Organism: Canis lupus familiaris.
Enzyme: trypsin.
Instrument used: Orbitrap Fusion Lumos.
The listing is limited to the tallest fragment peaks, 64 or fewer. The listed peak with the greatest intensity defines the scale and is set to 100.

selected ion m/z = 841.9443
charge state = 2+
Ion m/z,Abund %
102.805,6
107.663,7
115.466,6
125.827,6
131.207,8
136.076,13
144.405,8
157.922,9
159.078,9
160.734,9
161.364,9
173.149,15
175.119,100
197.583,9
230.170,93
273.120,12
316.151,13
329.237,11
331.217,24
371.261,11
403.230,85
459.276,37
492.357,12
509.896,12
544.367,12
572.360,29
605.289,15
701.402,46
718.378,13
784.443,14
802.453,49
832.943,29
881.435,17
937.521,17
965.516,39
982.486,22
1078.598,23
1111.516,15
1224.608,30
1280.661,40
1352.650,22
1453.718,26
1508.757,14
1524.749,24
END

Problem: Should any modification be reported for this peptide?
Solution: Yes; a TMT 6/10/11-plex tag on the N-terminus.

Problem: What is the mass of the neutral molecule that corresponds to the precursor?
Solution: The neutral mass is 1681.874 Da, from (m/z − 1.00728) × 2.

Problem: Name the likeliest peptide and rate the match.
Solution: (+229.16)-TQLETYISDLDR
Probability correct: 99%

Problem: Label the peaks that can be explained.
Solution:
175.119  y1
403.230  y3
605.289  y5
718.378  y6
881.435  y7
982.486  y8
1111.516  y9
1224.608  y10
331.217  b1
459.276  b2
572.360  b3
701.402  b4
802.453  b5
965.516  b6
1078.598  b7
1280.661  b9
1508.757  b11
273.120  y2-NH3
784.443  b5-H2O
544.367  a3
937.521  a6
832.943  precursor-H2O++
316.151  int ISD
136.076  imm. Y
230.170  tag ion

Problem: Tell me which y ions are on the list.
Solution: y1, y3, y5, y6, y7, y8, y9 and y10.